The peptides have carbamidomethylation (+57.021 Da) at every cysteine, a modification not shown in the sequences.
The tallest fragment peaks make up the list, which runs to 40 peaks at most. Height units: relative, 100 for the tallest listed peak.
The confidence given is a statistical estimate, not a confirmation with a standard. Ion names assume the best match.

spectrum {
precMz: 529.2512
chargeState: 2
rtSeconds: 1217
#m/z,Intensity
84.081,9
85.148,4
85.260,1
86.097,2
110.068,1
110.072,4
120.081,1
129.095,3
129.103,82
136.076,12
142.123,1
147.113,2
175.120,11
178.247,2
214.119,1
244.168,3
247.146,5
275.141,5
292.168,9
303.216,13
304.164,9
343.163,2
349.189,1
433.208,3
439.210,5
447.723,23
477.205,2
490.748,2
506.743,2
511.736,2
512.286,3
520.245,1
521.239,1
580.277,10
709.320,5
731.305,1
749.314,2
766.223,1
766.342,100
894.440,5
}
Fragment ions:
766.342,y6+
447.723,y7++
136.076,Y immonium
175.120,y1+
580.277,y4+
84.081,K-NH3 immonium
304.164,y2+
292.168,b2+
709.320,y5+
275.141,b2-NH3+
894.440,y7+
439.210,y7-NH3++
433.208,y3+
749.314,y6-NH3+
120.081,F immonium
349.189,b3+
520.245,precursor-H2O++
Hits:
1) YKGEFEER [99%]
Monoisotopic mass: 1056.4876 Da | Error: +0.2 ppm | Matched intensity: 60% | Protein: Chaperone protein ClpB (clpB, A0A2G9IGD8) | Protein positions: 249-256

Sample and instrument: The analysed material came from Prevotella intermedia ATCC 25611 = DSM 20706. Conditions of this sample: strain: ATCC 25611. The sample was digested using trypsin. Instrument used: Orbitrap Fusion Lumos. Fragmentation used: HCD.